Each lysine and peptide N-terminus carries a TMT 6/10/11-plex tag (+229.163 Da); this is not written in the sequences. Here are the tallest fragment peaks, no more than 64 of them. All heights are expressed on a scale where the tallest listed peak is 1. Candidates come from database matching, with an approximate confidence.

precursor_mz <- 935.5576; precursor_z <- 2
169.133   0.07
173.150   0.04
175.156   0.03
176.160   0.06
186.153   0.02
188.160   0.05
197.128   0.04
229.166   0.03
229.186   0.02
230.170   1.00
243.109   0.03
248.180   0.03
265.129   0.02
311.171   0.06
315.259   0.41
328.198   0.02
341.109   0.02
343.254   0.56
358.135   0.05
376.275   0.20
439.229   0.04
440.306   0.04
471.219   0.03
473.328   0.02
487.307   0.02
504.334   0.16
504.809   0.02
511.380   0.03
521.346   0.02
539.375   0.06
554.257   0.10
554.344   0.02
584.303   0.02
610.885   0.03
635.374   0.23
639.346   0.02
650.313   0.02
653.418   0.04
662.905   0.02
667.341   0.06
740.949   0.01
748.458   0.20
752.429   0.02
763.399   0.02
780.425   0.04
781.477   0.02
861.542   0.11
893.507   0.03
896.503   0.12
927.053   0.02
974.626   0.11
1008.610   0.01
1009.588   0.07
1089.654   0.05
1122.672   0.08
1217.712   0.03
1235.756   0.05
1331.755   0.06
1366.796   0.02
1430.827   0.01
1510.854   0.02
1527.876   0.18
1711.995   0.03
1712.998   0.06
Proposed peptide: LPVNQDLLLMQK
How sure: very strong, 99%
Modifications: only the fixed ones
Chemical formula: C79[13C]8H150N18[15N]2O22S
Theoretical neutral mass: 1869.1163 Da
Precursor mass error: -8.4 ppm
Matched intensity: 86%
Backbone bonds with an ion: 11 of 11
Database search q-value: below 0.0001
Taxon: Equus caballus
Interpreted peaks: y1 (376.275), y2 (504.334), y3 (635.374), y4 (748.458), y5 (861.542), y6 (974.626), y7 (1089.654), y8 (1217.712), y9 (1331.755), y10 (1430.827), y11 (1527.876), b1 (343.254), b2 (440.306), b3 (539.375), b4 (653.418), b5 (781.477), b6 (896.503), b7 (1009.588), b8 (1122.672), b9 (1235.756), b10 (1366.796), y2-NH3 (487.307), y11-NH3 (1510.854), a1 (315.259), a3 (511.380), precursor-NH3++ (927.053), int. PV-CO (169.133), int. PV (197.128), int. NQ (243.109), int. PVN (311.171), int. NQD (358.135), int. PVNQ (439.229), int. NQDL (471.219), int. PVNQD (554.257), int. PVNQDL (667.341), cleaved tag (230.170)

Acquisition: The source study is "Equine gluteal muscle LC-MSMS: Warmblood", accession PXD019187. Sample from Equus caballus. Conditions of this sample: strain: Warmblood; material: gluteus medius muscle; mixed groups: myofibrillar myopathy and control horses in one TMT10 set; extract: RIPA buffer protein extract, tryptic peptides. Proteolysis: trypsin. MS instrument: Q Exactive HF.